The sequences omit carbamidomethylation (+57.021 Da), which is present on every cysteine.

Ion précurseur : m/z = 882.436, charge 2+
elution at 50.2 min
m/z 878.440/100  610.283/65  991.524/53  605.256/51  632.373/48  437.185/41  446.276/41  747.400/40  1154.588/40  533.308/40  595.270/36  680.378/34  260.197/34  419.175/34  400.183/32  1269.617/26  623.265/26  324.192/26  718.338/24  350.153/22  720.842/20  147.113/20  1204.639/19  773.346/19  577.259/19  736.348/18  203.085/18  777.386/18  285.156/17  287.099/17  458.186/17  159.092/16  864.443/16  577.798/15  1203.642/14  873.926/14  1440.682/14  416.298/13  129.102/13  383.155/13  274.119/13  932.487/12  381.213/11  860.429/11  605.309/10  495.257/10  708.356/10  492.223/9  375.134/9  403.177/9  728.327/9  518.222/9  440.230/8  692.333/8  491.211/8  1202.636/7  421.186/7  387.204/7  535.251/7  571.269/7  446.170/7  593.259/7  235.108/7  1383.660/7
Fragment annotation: y7 878.440, b6 610.283, y8 991.524, y5 632.373, y6 747.400, y9 1154.588, y2 260.197, int LGND 400.183, y10 1269.617, b3 324.192, y12++ 720.842, y1 147.113, b7 773.346, y13++ 777.386, int LGN 285.156, int GND 287.099, y9++ 577.798, precursor-NH3++ 873.926, y12 1440.682, y3 416.298, y1-H2O 129.102, b4 381.213, y7-H2O 860.429, b5 495.257, y11++ 692.333, b6-NH3 593.259, y11 1383.660
ID: [Gln->pyro-Glu]-QVLGNDYIMDSERLK, confident
Mods: cyclisation to pyroglutamate on the N-terminus
Chemical formula: C76H122N20O26S
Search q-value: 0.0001
Species: Synechocystis sp.
Precursor neutral mass: 1762.857 Da

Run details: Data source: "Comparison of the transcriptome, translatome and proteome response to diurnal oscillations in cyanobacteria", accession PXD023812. Sampled organism(s): Synechocystis sp. PCC 6803 substr. GT-I. Experimental condition: strain: PCC 6803 substrain GT-I; material: cells; medium: BG-11; setting: turbidostat photobioreactor, artificial day-night light regime, 7% CO2. Digest: trypsin. Instrument: Q Exactive HF; fragmentation: HCD.